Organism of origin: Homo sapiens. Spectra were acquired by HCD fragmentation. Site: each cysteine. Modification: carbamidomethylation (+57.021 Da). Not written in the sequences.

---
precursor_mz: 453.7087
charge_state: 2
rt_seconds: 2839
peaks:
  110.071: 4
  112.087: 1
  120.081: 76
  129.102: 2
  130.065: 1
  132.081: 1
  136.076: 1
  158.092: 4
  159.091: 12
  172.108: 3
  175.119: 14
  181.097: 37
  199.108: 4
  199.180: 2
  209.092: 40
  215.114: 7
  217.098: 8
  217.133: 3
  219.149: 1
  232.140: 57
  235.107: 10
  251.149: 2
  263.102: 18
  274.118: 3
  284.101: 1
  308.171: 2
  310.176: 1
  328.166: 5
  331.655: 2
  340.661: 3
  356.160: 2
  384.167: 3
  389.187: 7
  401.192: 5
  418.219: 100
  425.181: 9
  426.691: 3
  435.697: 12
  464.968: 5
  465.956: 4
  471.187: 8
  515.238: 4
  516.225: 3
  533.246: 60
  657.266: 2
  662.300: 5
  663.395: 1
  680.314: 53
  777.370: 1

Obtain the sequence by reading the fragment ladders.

The precursor, m/z 453.7087 with charge state 2+, has neutral mass 905.403 Da.

Take water plus a proton (19.018) as the start and read the y series from the C-terminus:
y1 175.119: +156.101 = R
y2 232.140: +57.021 = G
y3 418.219: +186.079 = W
y4 533.246: +115.027 = D
y5 680.314: +147.068 = F
y6 777.370: +97.056 = P
What is left from the last y ion to MH+: 129.04 = E

It matches EPFDWGR, which is 905.403 Da by calculation.

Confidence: secure, 99%
Peak assignments: 175.119 is y1 +R | 232.140 is y2 +G | 418.219 is y3 +W | 533.246 is y4 +D | 680.314 is y5 +F | 340.661 is y5++ | 777.370 is y6 +P | 389.187 is y6++ | 158.092 is y1-NH3 | 215.114 is y2-NH3 | 401.192 is y3-NH3 | 515.238 is y4-H2O | 516.225 is y4-NH3 | 662.300 is y5-H2O | 331.655 is y5-H2O++ | 209.092 is b2-H2O | 356.160 is b3-H2O | 471.187 is b4-H2O | 657.266 is b5-H2O | 199.108 is a2 | 235.107 is int(FD-CO) | 263.102 is int(FD) | 112.087 is imm(R-NH3) | 120.081 is imm(F) | 159.091 is imm(W)